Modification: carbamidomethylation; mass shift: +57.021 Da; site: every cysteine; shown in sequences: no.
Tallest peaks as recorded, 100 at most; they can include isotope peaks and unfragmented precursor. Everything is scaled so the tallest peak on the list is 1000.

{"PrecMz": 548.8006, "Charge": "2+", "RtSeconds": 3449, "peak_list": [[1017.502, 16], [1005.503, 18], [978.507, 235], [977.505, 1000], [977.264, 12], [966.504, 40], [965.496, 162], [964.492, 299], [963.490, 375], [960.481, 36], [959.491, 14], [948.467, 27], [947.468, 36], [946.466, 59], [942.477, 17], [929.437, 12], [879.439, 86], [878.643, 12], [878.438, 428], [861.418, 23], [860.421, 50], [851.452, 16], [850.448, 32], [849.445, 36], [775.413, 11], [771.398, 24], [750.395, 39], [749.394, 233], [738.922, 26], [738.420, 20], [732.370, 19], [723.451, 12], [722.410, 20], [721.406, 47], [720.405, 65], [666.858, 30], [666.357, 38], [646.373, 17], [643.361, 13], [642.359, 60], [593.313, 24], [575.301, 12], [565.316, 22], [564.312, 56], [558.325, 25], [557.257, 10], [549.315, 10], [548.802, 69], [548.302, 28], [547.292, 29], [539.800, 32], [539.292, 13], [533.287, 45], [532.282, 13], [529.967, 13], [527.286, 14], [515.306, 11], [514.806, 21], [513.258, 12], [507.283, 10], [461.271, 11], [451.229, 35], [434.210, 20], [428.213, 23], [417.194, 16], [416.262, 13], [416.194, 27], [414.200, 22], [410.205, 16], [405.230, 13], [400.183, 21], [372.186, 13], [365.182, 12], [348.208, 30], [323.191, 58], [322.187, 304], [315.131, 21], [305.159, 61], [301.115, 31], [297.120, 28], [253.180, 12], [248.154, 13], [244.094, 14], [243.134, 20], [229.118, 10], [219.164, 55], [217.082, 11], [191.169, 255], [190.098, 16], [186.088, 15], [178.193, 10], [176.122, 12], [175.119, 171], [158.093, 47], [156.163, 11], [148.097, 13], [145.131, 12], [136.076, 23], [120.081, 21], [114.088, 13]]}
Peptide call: [Dimethyl:2H(4)]-TNEGVIEFR
Confidence in the match: probable
Mods: a deuterated dimethyl label on the N-terminus; Molecular formula: C48H73[2H]4N13O16; Precursor error: +0.4 ppm; Share of listed intensity explained: 39%; Protein match: Serine/arginine-rich splicing factor 6 (Srsf6, Q3TWW8); Location: 146-154; Protein's organism: Mus musculus; Observed mass: 1095.587 Da
Assigned peaks:
F immonium: 120.081
y1-NH3: 158.093
y1: 175.119
y1 13C: 176.122
b2: 248.154
internal NEG: 301.115
y2-NH3: 305.159
y2: 322.187
y2 13C: 323.191
internal NEGV: 400.183
y3: 451.229
b5: 533.287
prec-H2O++: 539.800
prec++: 548.802
y4: 564.312
y4 13C: 565.316
b6: 646.373
y6: 720.405
y6 13C: 721.406
y6 13C2: 722.410
b7: 775.413
y7: 849.445
y7 13C: 850.448
y7 13C2: 851.452
y8-NH3: 946.466
y8-NH3 13C: 947.468
y8-NH3 13C2: 948.467
y8: 963.490
y8 13C: 964.492
y8 13C2: 965.496
y8 13C3: 966.504

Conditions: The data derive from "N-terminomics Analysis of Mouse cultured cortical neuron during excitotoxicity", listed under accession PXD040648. The sample analysed here came from Mus musculus. Recorded for this sample: strain: C57BL/6; material: primary cortical neurons (embryonic, 7 days in vitro); medium: neurobasal medium with B27; extract: N-terminal peptide enrichment (TAILS); fraction: fraction 1. Proteins were subjected to digestion with trypsin. The mass spectrometer used was LTQ Orbitrap, with HCD as the fragmentation method.